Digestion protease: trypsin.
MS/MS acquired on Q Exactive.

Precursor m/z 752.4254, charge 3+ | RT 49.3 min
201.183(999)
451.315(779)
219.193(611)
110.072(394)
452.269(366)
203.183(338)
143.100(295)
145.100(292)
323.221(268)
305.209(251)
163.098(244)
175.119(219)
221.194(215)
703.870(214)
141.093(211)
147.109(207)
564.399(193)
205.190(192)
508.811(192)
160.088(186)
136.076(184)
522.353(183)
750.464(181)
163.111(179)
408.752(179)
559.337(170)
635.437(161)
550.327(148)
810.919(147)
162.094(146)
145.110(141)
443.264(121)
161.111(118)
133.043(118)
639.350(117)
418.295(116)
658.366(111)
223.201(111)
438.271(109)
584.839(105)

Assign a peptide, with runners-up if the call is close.
[+304.2054]-RQVQSLTC[+57.0215]EVDALK[+304.2054]
Estimated probability: 99%

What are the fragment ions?
451.315 y1
452.269 b5(2+)
703.870 b9(2+)
564.399 y2
508.811 b6(2+)
750.464 y4
408.752 b4(2+)
559.337 b7(2+)
635.437 y3
550.327 b7-18(2+)
810.919 b11(2+)
443.264 b5-18(2+)
133.043 imm C(cam)
639.350 b8(2+)

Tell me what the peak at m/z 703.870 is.
m/z 703.870 = b9(2+); the first 9 residues (RQVQSLTCE), charge 2+.

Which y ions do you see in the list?
y1, y2, y3 and y4.

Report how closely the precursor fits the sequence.
Computed m/z 752.4261, giving -0.9 ppm error.

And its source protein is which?
Vimentin (VIM, P08670), residues 321 to 334.